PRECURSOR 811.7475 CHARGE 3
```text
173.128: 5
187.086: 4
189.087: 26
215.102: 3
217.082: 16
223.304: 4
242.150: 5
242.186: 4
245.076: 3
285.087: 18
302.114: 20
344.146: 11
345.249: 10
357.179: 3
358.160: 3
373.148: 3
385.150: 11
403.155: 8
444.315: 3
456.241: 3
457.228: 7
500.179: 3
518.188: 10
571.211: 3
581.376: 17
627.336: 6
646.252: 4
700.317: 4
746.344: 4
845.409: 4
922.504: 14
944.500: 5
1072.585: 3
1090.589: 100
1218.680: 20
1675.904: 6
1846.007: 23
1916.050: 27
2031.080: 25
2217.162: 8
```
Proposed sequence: DTWDAGIVDEIKPAPEDHVVVK (90%)
Precursor mass error: -0.7 ppm | Intensity explained: 83% | Bond coverage: 10 of 21 | Residues the ladder does not order: D1-T2, A5-G6, I7-I11, P13-A14, P15-D17, V20-K22
Peaks accounted for:
y3 345.249
y3(2+) 173.128
y4 444.315
y5 581.376
y8 922.504
y10 1090.589
y11 1218.680
y18 1916.050
y19 2031.080
y20 2217.162
b2 217.082
b3 403.155
b4 518.188
b6 646.252
y10-H2O 1072.585
b3-H2O 385.150
b4-H2O 500.179
b5-H2O 571.211
a2 189.087
int. VD 215.102
int. AGI 242.150
int. IK 242.186
int. DE 245.076
int. WD 302.114
int. VDE 344.146
int. DAGI 357.179
int. DEI 358.160
int. WDA 373.148
int. IVDE 457.228

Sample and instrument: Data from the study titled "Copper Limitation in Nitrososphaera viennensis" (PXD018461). In terms of species, the sample is from Nitrososphaera viennensis EN76. Experimental condition: strain: EN76; material: cells; treatment: copper limitation (TETA chelator); time: 13 days; extract: TRIzol protein extract. The peptides come from proteins digested with trypsin. Measurements were performed with Q Exactive Plus as the instrument. Fragment peaks have been charge-reduced to 1+ wherever their charge could be determined.